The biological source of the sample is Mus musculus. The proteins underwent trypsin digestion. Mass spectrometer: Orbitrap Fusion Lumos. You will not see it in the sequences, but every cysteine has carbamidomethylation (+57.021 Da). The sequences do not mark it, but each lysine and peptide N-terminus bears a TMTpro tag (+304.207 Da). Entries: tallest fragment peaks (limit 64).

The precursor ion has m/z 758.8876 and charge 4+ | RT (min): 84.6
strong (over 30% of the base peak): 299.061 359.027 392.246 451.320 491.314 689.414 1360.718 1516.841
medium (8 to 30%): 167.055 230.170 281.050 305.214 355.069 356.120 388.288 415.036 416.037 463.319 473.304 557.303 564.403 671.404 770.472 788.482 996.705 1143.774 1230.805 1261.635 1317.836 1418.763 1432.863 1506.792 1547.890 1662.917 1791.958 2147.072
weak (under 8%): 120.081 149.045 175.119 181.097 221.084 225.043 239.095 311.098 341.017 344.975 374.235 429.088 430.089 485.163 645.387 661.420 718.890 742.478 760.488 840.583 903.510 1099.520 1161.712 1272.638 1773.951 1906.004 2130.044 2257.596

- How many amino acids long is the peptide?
  A total of 19 residues.

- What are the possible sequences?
  SVPTVDS[+79.9663]GNEDDDSSFKIK - 0.99

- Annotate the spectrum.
  120.081 -> imm F, 305.214 -> cleaved tag, 392.246 -> b1, 451.320 -> y1, 463.319 -> a2, 473.304 -> b2-H2O, 491.314 -> b2, 564.403 -> y2, 661.420 -> a4, 671.404 -> b4-H2O, 689.414 -> b4, 760.488 -> a5, 770.472 -> b5-H2O, 788.482 -> b5, 903.510 -> b6, 996.705 -> y3, 1143.774 -> y4, 1230.805 -> y5, 1272.638 -> b10-H3PO4, 1317.836 -> y6, 1432.863 -> y7, 1547.890 -> y8, 1662.917 -> y9, 1773.951 -> y10-H2O, 1791.958 -> y10, 1906.004 -> y11, 2147.072 -> y14-H3PO4

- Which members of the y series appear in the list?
  y1, y2, y3, y4, y5, y6, y7, y8, y9, y10 and y11.

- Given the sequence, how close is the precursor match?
  The calculated value is m/z 758.8875, and the resulting error is +0.1 ppm.